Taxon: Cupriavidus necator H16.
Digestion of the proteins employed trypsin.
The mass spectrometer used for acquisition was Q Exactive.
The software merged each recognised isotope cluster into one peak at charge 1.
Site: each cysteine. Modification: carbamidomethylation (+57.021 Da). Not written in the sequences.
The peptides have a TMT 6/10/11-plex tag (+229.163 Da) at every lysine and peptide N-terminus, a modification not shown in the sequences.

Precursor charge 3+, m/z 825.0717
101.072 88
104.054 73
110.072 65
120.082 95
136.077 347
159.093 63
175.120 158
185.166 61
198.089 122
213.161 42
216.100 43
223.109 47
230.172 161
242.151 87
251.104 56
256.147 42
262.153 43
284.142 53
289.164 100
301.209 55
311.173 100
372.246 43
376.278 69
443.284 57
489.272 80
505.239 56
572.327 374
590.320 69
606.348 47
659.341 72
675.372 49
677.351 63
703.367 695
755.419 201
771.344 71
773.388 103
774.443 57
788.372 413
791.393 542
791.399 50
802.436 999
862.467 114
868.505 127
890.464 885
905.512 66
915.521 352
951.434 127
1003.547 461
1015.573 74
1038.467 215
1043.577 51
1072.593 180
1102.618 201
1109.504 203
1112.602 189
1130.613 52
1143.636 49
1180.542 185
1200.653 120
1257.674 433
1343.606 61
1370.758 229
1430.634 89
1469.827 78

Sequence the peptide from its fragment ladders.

For the precursor at m/z 825.0717 in charge state 3+, the neutral mass is 2472.193 Da.

y ladder, read from the C-terminal end, beginning with water plus a proton (19.018):
y1 175.120: +156.102 = R
y2 289.164: +114.044 = N
y4 505.239: +216.075 = tentatively D + T, or E + S, order unknown
y6 788.372: +283.133 = tentatively P + W, order unknown
y7 951.434: +163.062 = Y
y8 1038.467: +87.033 = S
y9 1109.504: +71.037 = A
y10 1180.542: +71.038 = A
y11 1343.606: +163.064 = Y
y12 1430.634: +87.028 = S
Difference between MH+ and the last y ion: 1042.57 = a gap, left open

In the b series, reading runs from the N-terminus and begins at a proton (1.007):
b1 301.209: +300.202 = A with the terminal +229.16
b2 372.246: +71.037 = A
b3 443.284: +71.038 = A
b4 572.327: +129.043 = E
b5 703.367: +131.040 = M
b6 802.436: +99.069 = V
b7 915.521: +113.085 = L/I
b8 1043.577: +128.056 = Q
b9 1130.613: +87.036 = S

Combined: AAAEMVLQSYAASY[gap 283.133][gap 216.075]NR. These steps give only the mass of each gap. Mass does not tell L from I, so L stands for either.

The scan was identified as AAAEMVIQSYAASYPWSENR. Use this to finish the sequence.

283.133 Da is PW, whose residues add up to 283.132.
216.075 Da is SE, whose residues add up to 216.075.
Its calculated mass is 2472.195 Da, and the precursor gives 2472.193.

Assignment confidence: very strong
Peaks accounted for:
* 802.44 = b6+
* 703.37 = b5+
* 788.37 = y6+
* 572.33 = b4+
* 915.52 = b7+
* 136.08 = immonium Y
* 1038.47 = y8+
* 1109.50 = y9+
* 1102.62 = a9+
* 1112.60 = b9-H2O+
* 1180.54 = y10+
* 230.17 = tag ion
* 175.12 = y1+
* 951.43 = y7+
* 198.09 = int QS-H2O
* 289.16 = y2+
* 1430.63 = y12+
* 101.07 = immonium Q
* 242.15 = int IQ
* 104.05 = immonium M
* 771.34 = y6-NH3+
* 159.09 = immonium W
* 185.17 = int VI-CO
* 1343.61 = y11+
* 774.44 = a6+
* 443.28 = b3+
* 251.10 = int SY
* 505.24 = y4+
* 301.21 = b1+
* 284.14 = int PW
* 1130.61 = b9+
* 1043.58 = b8+
* 675.37 = a5+
* 223.11 = int SY-CO
* 372.25 = b2+
* 216.10 = int QS
* 256.15 = int PW-CO
* 213.16 = int VI